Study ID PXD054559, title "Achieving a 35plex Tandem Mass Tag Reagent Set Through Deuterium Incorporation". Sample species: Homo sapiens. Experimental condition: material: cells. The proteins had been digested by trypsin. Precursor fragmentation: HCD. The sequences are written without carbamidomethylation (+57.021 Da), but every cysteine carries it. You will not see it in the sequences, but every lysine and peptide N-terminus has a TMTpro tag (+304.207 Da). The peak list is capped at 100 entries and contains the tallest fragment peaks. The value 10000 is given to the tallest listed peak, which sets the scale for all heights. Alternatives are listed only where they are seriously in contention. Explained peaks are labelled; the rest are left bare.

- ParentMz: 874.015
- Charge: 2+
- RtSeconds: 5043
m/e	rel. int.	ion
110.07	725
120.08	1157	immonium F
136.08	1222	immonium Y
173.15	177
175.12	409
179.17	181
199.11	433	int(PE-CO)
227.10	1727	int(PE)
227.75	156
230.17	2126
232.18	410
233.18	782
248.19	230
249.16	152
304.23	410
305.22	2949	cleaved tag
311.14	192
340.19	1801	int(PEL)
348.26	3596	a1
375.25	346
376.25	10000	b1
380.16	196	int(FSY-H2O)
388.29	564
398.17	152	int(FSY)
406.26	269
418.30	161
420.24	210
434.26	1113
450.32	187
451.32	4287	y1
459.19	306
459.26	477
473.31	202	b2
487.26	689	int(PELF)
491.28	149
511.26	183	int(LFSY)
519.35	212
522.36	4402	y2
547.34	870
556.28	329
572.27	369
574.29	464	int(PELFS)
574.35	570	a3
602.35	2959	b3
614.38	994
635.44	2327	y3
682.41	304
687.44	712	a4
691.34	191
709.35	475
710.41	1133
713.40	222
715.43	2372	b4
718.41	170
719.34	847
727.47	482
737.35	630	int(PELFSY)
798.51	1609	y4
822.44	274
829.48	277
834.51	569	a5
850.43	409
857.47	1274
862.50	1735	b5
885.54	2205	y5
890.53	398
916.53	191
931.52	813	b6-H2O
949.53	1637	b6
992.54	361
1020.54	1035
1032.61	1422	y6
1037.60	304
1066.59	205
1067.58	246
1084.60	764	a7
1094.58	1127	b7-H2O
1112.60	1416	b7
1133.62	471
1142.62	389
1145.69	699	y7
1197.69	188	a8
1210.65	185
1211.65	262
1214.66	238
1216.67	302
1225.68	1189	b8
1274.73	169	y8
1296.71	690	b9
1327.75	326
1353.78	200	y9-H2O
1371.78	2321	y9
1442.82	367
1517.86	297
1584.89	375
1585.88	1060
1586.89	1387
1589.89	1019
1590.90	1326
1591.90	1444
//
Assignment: APELFSYIAK
Confidence in the match: secure, 99%
Modifications: only the fixed ones
Elemental formula: C71[13C]14H133N13[15N]4O21
Theoretical neutral mass: 1746.0213 Da
Cleavages seen: 9 of 9
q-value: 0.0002
Protein's organism: Homo sapiens
Neutral mass: 1746.015 Da